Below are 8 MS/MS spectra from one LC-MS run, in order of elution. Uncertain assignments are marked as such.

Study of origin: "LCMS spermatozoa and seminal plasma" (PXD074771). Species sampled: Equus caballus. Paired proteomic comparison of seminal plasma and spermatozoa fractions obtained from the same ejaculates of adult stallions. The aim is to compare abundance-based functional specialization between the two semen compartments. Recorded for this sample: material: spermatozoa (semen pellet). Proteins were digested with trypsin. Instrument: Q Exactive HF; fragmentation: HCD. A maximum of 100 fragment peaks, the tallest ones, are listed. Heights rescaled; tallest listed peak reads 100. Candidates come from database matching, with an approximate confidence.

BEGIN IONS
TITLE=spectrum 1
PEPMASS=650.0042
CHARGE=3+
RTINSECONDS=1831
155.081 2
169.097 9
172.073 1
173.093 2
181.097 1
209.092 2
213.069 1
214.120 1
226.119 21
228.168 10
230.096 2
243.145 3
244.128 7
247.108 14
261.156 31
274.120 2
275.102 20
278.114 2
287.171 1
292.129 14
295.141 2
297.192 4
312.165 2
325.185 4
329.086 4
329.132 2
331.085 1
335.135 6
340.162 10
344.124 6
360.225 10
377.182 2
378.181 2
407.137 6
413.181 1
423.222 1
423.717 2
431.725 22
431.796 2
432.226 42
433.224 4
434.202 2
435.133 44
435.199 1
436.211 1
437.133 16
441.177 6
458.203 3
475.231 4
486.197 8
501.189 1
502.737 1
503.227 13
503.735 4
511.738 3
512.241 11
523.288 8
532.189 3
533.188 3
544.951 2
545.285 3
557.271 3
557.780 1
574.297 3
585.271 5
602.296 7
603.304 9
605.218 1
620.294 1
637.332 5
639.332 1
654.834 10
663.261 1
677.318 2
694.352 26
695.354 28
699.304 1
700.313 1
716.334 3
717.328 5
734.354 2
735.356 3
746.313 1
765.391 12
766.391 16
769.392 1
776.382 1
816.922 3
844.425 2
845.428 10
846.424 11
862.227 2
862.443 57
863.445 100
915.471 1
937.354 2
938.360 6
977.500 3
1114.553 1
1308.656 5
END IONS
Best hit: ATAAPAGVPPHPQDLEFTK with an M+1 precursor
Confidence: 0.35
Ions assigned:
m/z 155.081: b2-H2O
m/z 173.093: b2
m/z 226.119: b3-H2O
m/z 244.128: b3
m/z 325.185: internal PAGV
m/z 431.725: y7-H2O^2+
m/z 432.226: y7-H2O^2+ 13C
m/z 557.780: y9^2+
m/z 654.834: y11^2+
m/z 695.354: y12-H2O^2+
m/z 735.356: y6-NH3
m/z 816.922: y15^2+
m/z 977.500: y8
m/z 1114.553: y9
m/z 1308.656: y11

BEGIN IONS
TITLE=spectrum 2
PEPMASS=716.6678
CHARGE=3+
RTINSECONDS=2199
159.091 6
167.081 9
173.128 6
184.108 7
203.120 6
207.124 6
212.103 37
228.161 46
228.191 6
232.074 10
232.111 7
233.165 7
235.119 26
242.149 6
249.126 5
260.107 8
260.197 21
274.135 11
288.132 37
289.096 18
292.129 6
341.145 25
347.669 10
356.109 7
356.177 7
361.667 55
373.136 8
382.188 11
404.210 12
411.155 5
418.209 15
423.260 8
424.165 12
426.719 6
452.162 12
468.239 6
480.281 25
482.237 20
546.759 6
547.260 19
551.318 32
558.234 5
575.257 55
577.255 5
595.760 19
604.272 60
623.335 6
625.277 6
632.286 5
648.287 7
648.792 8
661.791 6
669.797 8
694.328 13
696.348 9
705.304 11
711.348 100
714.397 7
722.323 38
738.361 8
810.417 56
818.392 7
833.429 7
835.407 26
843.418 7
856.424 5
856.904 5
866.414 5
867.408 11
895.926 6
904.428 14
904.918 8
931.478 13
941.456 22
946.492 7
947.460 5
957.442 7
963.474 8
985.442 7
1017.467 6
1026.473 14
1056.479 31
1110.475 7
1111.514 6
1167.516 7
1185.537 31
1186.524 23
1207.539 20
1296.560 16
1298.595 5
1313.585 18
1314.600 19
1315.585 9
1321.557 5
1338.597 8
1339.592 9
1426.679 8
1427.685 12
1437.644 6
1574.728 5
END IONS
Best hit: PNEPHFIQEDMVC[Carbamidomethyl]AGYLK
Confidence: 0.99
Precursor error: -0.0 ppm
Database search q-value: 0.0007
Source protein: Serine protease 8 (PRSS8, F7BC37)
Organism: Equus caballus
Order taken from the database: P1-N2, P4-H5, L17-K18
Ions assigned:
m/z 184.108: a2
m/z 207.124: internal PH-CO
m/z 212.103: b2
m/z 232.074: internal C[Carbamidomethyl]A
m/z 232.111: internal VC[Carbamidomethyl]-CO
m/z 235.119: internal PH
m/z 242.149: internal IQ
m/z 260.107: internal VC[Carbamidomethyl]
m/z 260.197: y2
m/z 288.132: b5^2+
m/z 289.096: internal C[Carbamidomethyl]AG
m/z 292.129: internal AGY
m/z 341.145: b3
m/z 347.669: y6-NH3^2+
m/z 356.177: y6^2+
m/z 361.667: b6^2+
m/z 373.136: internal QED
m/z 382.188: internal PHF
m/z 418.209: b7^2+
m/z 423.260: y3
m/z 452.162: internal C[Carbamidomethyl]AGY
m/z 480.281: y4
m/z 482.237: b8^2+
m/z 546.759: b9^2+
m/z 547.260: a5
m/z 551.318: y5
m/z 558.234: b5-NH3
m/z 575.257: b5
m/z 595.760: b10-NH3^2+
m/z 604.272: b10^2+
m/z 648.287: y11-H2O^2+
m/z 648.792: y11-H2O^2+ 13C
m/z 669.797: b11^2+
m/z 694.328: y6-NH3
m/z 705.304: b6-NH3
m/z 711.348: y6
m/z 722.323: b6
m/z 810.417: y7
m/z 835.407: b7
m/z 904.428: y15^2+
m/z 941.456: y8
m/z 963.474: b8
m/z 1017.467: y17-NH3^2+
m/z 1056.479: y9
m/z 1167.516: y10-H2O
m/z 1185.537: y10
m/z 1207.539: b10
m/z 1296.560: y11-NH3
m/z 1313.585: y11
m/z 1321.557: b11-NH3
m/z 1426.679: y12
m/z 1427.685: y12 13C
m/z 1437.644: b12

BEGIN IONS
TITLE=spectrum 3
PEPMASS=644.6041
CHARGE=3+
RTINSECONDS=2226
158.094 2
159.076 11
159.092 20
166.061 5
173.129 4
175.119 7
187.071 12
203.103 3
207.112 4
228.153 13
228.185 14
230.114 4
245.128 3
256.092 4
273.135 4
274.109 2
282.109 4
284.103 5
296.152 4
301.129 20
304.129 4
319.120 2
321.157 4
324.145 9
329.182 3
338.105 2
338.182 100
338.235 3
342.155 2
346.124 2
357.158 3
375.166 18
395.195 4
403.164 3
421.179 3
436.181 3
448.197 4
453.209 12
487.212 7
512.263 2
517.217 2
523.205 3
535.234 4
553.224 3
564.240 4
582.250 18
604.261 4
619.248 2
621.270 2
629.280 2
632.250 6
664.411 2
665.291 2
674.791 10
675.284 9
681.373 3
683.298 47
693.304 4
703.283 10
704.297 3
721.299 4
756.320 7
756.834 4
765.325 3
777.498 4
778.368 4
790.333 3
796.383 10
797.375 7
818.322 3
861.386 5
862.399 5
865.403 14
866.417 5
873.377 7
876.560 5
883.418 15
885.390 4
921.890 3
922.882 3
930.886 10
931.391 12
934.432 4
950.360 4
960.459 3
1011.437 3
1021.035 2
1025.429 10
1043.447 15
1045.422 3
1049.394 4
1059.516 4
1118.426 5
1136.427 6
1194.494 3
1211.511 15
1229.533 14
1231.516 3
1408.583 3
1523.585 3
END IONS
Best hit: ADSFYHWC[Carbamidomethyl]S[Dehydrated]LTEDYR
Confidence: 0.30
Ions assigned:
m/z 158.094: y1-NH3
m/z 159.076: a2
m/z 159.092: Imm-W
m/z 175.119: y1
m/z 187.071: b2
m/z 256.092: b3-H2O
m/z 273.135: internal YH-CO
m/z 296.152: internal HW-CO
m/z 301.129: internal YH
m/z 321.157: y2-NH3
m/z 324.145: internal HW
m/z 338.182: y2
m/z 342.155: y5^2+
m/z 346.124: internal TED
m/z 403.164: b4-H2O
m/z 436.181: y3-NH3
m/z 448.197: internal FYH
m/z 453.209: y3
m/z 487.212: internal YHW
m/z 564.240: y4-H2O
m/z 582.250: y4
m/z 665.291: y5-H2O
m/z 674.791: y10^2+
m/z 683.298: y5
m/z 703.283: b6-H2O
m/z 721.299: b6
m/z 756.320: y11^2+
m/z 778.368: y6-H2O
m/z 796.383: y6
m/z 865.403: y7
m/z 873.377: y13^2+
m/z 921.890: y14-H2O^2+
m/z 930.886: y14^2+
m/z 931.391: y14^2+ 13C
m/z 1025.429: y8
m/z 1049.394: b8-H2O
m/z 1118.426: b9-H2O
m/z 1136.427: b9
m/z 1194.494: y9-NH3
m/z 1211.511: y9
m/z 1231.516: b10-H2O

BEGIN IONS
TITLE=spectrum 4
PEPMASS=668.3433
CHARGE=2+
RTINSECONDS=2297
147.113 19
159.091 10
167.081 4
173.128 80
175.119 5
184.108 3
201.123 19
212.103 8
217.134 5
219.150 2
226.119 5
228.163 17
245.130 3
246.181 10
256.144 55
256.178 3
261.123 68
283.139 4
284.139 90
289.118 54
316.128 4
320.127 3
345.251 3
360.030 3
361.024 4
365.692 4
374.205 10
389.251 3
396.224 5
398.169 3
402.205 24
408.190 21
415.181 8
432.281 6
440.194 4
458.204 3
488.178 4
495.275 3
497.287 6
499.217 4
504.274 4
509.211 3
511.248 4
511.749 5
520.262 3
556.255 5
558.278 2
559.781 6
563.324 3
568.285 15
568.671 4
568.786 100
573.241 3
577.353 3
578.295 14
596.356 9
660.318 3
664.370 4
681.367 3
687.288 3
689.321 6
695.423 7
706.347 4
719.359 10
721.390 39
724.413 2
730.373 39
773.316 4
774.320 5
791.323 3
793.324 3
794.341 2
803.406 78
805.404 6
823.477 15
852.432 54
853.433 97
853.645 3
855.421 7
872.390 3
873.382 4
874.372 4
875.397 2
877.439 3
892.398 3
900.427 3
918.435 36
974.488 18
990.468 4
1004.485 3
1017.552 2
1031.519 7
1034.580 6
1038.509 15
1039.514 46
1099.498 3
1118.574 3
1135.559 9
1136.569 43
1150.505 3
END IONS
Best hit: TVPWMGTMSVVK
Confidence: 0.99
Precursor error: -0.5 ppm
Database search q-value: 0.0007
Source protein: Cystatin C (CST3, A0A3Q2I5T2)
Organism: Equus caballus
Peptide ends: one end was not made by the enzyme
Order taken from the database: T1-V2
Ions assigned:
m/z 147.113: y1
m/z 159.091: Imm-W
m/z 173.128: a2
m/z 201.123: b2
m/z 246.181: y2
m/z 320.127: internal TMS
m/z 345.251: y3
m/z 415.181: internal PWM
m/z 432.281: y4
m/z 511.248: y9-NH3^2+
m/z 511.749: y9-NH3^2+ 13C
m/z 563.324: y5
m/z 568.285: y10^2+
m/z 664.370: y6
m/z 721.390: y7
m/z 852.432: y8
m/z 1038.509: y9
m/z 1135.559: y10

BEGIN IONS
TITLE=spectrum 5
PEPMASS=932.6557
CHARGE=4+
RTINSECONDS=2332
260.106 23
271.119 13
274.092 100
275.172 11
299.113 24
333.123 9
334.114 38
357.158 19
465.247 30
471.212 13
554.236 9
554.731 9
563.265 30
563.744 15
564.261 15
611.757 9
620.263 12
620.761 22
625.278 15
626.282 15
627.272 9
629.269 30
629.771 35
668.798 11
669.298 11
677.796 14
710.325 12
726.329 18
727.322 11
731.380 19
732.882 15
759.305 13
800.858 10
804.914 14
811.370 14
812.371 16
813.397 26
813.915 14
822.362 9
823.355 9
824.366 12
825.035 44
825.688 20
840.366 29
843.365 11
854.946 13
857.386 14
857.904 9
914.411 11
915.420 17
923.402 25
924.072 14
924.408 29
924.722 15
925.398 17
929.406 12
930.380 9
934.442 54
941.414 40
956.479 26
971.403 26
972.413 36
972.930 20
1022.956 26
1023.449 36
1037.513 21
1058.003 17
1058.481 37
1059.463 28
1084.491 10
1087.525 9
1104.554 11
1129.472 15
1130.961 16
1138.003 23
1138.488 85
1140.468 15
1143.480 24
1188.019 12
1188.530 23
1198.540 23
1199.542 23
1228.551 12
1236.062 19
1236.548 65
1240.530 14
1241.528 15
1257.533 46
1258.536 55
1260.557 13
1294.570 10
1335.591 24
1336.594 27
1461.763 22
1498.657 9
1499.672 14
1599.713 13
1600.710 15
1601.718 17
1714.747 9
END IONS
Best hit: DVLHC[Carbamidomethyl]TNTW[Oxidation]NPVC[Carbamidomethyl]ATDDITYHNIC[Carbamidomethyl]TFC[Carbamidomethyl]QQK
Confidence: 0.75
Ions assigned:
m/z 275.172: y2
m/z 333.123: internal C[Carbamidomethyl]AT
m/z 357.158: internal PVC[Carbamidomethyl]
m/z 465.247: b4
m/z 471.212: b8^2+
m/z 563.265: y4
m/z 563.744: b9-NH3^2+
m/z 620.263: b10-H2O^2+
m/z 620.761: b10-NH3^2+
m/z 625.278: b5
m/z 629.269: b10^2+
m/z 629.771: b10^2+ 13C
m/z 668.798: b11-H2O^2+
m/z 669.298: b11-H2O^2+ 13C
m/z 677.796: b11^2+
m/z 710.325: y5
m/z 726.329: b6
m/z 727.322: b12^2+
m/z 811.370: y6
m/z 812.371: a7
m/z 822.362: b7-H2O
m/z 824.366: y20^3+
m/z 840.366: b7
m/z 914.411: y14^2+
m/z 923.402: b8-H2O
m/z 924.408: b8-H2O 13C
m/z 941.414: b8
m/z 971.403: y7
m/z 1084.491: y8
m/z 1129.472: y18-NH3^2+
m/z 1143.480: b9
m/z 1188.019: b20-H2O^2+
m/z 1188.530: b20-H2O^2+ 13C
m/z 1198.540: y9
m/z 1199.542: y9 13C
m/z 1236.062: y20^2+
m/z 1257.533: b10
m/z 1258.536: b10 13C
m/z 1335.591: y10
m/z 1336.594: b11-H2O
m/z 1498.657: y11
m/z 1499.672: y11 13C
m/z 1599.713: y12
m/z 1600.710: y12 13C
m/z 1601.718: y12 13C2

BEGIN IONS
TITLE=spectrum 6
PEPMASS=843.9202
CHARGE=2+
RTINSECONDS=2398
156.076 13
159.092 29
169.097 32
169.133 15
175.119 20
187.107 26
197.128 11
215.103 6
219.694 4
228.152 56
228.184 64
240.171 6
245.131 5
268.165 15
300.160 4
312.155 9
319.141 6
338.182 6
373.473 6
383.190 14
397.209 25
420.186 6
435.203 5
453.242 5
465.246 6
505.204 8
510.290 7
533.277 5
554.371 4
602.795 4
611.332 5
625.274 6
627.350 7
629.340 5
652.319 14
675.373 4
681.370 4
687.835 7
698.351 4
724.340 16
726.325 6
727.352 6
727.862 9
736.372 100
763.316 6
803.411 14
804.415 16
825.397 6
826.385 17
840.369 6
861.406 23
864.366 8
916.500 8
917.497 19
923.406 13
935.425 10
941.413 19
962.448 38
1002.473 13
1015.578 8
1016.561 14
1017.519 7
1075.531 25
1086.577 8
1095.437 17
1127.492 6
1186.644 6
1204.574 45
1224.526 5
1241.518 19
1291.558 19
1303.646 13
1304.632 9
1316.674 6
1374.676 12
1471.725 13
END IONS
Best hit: DVPAVEITHSFWER with an M+1 precursor
Confidence: 0.99
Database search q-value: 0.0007
Source protein: Amine oxidase [flavin-containing] A (MAOA, Q5NU32)
Organism: Equus caballus
Order taken from the database: D1-V2, S10-E13
Ions assigned:
m/z 159.092: Imm-W
m/z 169.097: internal PA
m/z 169.133: internal VP-CO
m/z 175.119: y1
m/z 187.107: a2
m/z 197.128: internal VP
m/z 215.103: b2
m/z 268.165: internal VPA
m/z 312.155: b3
m/z 383.190: b4
m/z 397.209: internal PAVE
m/z 510.290: internal PAVEI
m/z 602.795: y9^2+
m/z 652.319: y10^2+
m/z 687.835: y11^2+
m/z 724.340: y5
m/z 727.352: y12-H2O^2+
m/z 727.862: y12-NH3^2+
m/z 736.372: y12^2+
m/z 861.406: y6
m/z 962.448: y7
m/z 1075.531: y8
m/z 1204.574: y9
m/z 1303.646: y10
m/z 1374.676: y11
m/z 1471.725: y12

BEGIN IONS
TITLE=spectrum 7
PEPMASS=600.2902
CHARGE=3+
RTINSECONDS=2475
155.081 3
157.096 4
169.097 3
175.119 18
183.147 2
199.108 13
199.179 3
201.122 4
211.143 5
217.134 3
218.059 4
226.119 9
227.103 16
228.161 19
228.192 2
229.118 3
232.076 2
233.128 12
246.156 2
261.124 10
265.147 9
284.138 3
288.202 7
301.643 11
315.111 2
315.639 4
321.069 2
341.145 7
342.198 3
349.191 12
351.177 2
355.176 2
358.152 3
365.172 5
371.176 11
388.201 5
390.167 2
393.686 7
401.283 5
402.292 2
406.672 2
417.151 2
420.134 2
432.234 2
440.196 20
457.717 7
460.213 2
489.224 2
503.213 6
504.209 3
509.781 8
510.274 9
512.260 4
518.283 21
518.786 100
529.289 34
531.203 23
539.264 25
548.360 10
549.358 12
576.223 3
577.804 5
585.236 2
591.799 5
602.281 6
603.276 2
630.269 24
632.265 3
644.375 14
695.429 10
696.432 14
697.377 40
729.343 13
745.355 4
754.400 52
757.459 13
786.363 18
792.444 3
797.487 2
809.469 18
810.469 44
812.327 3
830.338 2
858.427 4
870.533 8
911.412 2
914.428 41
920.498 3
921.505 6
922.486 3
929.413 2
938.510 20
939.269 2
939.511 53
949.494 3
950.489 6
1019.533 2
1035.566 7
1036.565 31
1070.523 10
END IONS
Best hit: [Delta:H(2)C(2)]-LAC[Carbamidomethyl]C[Carbamidomethyl]VVGVC[Carbamidomethyl]GPAPWAR
Confidence: 0.90
Precursor error: +0.6 ppm
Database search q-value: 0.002
Source protein: Superoxide dismutase [Cu-Zn] (SOD3, A0A9L0SUY6)
Organism: Equus caballus
Order taken from the database: L1-A2, P11-A12
Ions assigned:
m/z 175.119: y1
m/z 183.147: a2
m/z 211.143: b2
m/z 226.119: internal GPA
m/z 246.156: y2
m/z 265.147: y4^2+
m/z 315.111: internal C[Carbamidomethyl]GP
m/z 349.191: y6^2+
m/z 355.176: internal APW
m/z 371.176: b3
m/z 420.134: internal C[Carbamidomethyl]C[Carbamidomethyl]V
m/z 432.234: y3
m/z 457.717: y8^2+
m/z 503.213: a4
m/z 512.260: y4-NH3
m/z 529.289: y4
m/z 531.203: b4
m/z 602.281: a5
m/z 630.269: b5
m/z 697.377: y6
m/z 729.343: b6
m/z 754.400: y7
m/z 786.363: b7
m/z 914.428: y8
m/z 1070.523: y10

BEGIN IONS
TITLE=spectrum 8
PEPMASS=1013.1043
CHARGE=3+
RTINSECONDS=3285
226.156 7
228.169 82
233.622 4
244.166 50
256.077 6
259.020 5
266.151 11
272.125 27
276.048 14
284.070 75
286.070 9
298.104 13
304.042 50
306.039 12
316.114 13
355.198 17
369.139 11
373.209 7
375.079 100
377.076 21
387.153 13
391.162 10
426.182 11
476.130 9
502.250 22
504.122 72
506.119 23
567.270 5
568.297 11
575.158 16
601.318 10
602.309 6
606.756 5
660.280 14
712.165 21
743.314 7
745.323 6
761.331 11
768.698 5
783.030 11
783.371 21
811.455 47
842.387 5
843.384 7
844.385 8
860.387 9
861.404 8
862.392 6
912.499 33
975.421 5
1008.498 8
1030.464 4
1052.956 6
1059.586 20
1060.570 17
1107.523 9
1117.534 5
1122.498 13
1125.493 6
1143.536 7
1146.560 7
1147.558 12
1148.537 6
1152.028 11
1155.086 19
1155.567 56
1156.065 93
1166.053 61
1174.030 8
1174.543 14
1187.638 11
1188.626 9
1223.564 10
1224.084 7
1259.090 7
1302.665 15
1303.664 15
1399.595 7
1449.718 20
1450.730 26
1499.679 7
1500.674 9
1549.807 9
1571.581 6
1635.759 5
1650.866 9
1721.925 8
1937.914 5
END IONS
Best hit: not identified